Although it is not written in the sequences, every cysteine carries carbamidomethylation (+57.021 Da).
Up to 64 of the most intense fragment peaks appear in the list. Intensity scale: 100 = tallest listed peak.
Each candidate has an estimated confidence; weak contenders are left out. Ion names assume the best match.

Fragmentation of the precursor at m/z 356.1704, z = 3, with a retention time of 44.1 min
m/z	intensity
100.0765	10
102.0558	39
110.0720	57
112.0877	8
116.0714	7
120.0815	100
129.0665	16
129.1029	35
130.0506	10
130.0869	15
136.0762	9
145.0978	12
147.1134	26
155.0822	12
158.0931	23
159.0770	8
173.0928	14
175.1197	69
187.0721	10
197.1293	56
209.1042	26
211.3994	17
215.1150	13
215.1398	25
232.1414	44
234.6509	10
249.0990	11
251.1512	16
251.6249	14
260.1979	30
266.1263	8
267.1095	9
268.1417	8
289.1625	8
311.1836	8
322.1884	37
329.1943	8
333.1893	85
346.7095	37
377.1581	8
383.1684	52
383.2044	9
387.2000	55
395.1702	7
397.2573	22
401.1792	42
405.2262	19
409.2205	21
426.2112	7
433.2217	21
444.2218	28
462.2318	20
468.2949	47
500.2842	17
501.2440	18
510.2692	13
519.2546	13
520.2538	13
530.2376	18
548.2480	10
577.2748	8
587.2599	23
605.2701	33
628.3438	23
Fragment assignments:
m/z 102.0558: a1
m/z 112.0877: imm. R-NH3
m/z 120.0815: imm. F
m/z 158.0931: y1-NH3
m/z 159.0770: int. TG
m/z 175.1197: y1
m/z 187.0721: int. GE
m/z 215.1150: y2-NH3
m/z 232.1414: y2
m/z 268.1417: b2-H2O
m/z 333.1893: y3
m/z 383.1684: b3-H2O
m/z 401.1792: b3
m/z 444.2218: y4-H2O
m/z 462.2318: y4
m/z 501.2440: y5-H2O
m/z 519.2546: y5
m/z 520.2538: a4
m/z 530.2376: b4-H2O
m/z 548.2480: b4
m/z 577.2748: a5
m/z 587.2599: b5-H2O
m/z 605.2701: b5
Sequences that fit:
1. ERDFGETGR 0.99
Modified residues: none
Chemical formula: C43H67N15O17
Error: +5.1 ppm
Explained intensity: 46%
Bonds covered: 6 of 8
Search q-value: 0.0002
Residues the ladder does not order: E1-D3

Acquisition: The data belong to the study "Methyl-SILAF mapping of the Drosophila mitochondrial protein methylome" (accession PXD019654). Sample source (organism): Drosophila melanogaster. Peptides were generated by digestion with trypsin. Fragmentation method: HCD.